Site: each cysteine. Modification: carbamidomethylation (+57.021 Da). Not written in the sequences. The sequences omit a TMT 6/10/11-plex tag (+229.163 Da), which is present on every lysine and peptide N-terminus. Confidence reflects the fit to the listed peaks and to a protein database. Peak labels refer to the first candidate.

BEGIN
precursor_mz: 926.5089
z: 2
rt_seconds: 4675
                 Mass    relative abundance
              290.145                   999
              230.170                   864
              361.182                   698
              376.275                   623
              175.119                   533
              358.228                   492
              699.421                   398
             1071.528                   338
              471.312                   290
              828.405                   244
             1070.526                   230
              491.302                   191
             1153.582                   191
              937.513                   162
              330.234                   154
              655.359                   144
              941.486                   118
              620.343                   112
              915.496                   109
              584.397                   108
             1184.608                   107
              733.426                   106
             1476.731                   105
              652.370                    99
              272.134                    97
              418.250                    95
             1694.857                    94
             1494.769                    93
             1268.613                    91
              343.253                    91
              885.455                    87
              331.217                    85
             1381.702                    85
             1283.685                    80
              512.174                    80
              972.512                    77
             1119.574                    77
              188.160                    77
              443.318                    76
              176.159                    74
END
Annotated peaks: intact tag at 230.170, a1 at 330.234, b1 at 358.228, y1 at 376.275, a2 at 443.318, b2 at 471.312, y2 at 491.302, b3 at 584.397, y3 at 620.343, b4 at 699.421, y4 at 733.426, b6 at 915.496, y6 at 937.513, b7 at 972.512, b8 at 1119.574, y8 at 1153.582, y9 at 1268.613, y10 at 1381.702, b11 at 1476.731, y11 at 1494.769
Candidates, best first: {"QLLDSEGFLEDK": 0.99}
Formula: C77[13C]8H136N16[15N]2O27; Theoretical neutral mass: 1851.0031 Da; Precursor error: +0.1 ppm; Share of listed intensity explained: 50%; Bonds covered: 10 of 11; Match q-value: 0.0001; Order not fixed by the main ion series: S5-E6

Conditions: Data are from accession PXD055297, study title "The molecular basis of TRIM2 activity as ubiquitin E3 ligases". Species listed for the study: Homo sapiens and Mus musculus. Proteins were digested with trypsin. The spectra were recorded with HCD fragmentation.